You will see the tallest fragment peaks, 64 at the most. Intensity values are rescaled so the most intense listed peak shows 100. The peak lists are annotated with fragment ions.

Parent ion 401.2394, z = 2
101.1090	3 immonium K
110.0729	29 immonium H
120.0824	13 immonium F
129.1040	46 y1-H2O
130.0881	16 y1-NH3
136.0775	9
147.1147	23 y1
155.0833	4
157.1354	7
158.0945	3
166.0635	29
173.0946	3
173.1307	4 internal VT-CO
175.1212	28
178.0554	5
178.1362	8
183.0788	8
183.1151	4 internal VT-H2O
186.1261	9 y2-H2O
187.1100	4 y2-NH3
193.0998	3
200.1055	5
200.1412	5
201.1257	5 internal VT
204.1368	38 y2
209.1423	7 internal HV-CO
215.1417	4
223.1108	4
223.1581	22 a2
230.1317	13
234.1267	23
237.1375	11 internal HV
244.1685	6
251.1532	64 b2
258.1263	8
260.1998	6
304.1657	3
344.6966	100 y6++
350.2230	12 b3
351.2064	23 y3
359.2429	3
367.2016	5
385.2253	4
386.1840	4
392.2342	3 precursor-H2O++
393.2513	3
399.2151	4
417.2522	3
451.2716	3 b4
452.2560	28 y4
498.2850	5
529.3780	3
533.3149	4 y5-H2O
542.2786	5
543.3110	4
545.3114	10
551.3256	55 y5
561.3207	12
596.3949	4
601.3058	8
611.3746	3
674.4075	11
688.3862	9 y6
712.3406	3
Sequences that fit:
  LHVTFGK, probability 0.99
Mods: none | Chemical formula: C38H60N10O9 | Calculated monoisotopic mass: 800.4545 Da | Precursor mass error: +12.2 ppm | Bond coverage: 6 of 6 | Precursor neutral mass: 800.464 Da | Order not shown by the fragments: none

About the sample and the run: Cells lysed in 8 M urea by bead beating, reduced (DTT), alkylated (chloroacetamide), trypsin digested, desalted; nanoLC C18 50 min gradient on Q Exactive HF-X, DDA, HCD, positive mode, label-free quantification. Conditions of this sample: material: bacterial cells; medium: meat simulation medium; time: exponential growth phase. Digestion protease: trypsin. Data were collected with HCD fragmentation on Q Exactive HF-X.